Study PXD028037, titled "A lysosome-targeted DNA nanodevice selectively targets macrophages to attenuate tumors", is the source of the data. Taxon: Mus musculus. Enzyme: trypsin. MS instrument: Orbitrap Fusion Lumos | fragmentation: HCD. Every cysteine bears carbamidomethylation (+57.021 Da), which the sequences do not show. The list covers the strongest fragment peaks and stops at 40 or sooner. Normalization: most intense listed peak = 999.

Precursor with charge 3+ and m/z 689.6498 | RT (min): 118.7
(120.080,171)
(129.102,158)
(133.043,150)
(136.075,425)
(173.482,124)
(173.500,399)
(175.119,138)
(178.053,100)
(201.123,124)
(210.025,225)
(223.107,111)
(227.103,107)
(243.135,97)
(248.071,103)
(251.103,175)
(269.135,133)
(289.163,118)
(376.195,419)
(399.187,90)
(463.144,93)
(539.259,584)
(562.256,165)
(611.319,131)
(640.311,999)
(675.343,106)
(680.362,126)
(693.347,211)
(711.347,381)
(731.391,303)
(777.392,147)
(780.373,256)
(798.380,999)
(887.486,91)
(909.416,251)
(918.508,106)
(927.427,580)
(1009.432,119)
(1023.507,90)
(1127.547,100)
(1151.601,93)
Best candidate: YSESLLCSSLESATYSNR, near certain, 99%
Molecular formula: C86H135N23O34S | Bond coverage: 11 of 17 | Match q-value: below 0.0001 | From protein: Mitochondrial import receptor subunit TOM34 (Tomm34, Q9CYG7) | Order not fixed by the main ion series: Y1-S2, E3-L6, C7-S8, S9-L10
Peak labels:
133.043	C(cam) immonium
136.075	Y immonium
175.119	y1
201.123	internal-SL
223.107	a2
243.135	internal-LE
248.071	internal-CS
251.103	b2
289.163	y2
376.195	y3
539.259	y4
562.256	b5-H2O
640.311	y5
675.343	b6-H2O
693.347	b6
711.347	y6
780.373	y7-H2O
798.380	y7
909.416	y8-H2O
927.427	y8
1009.432	b9-H2O
1127.547	y10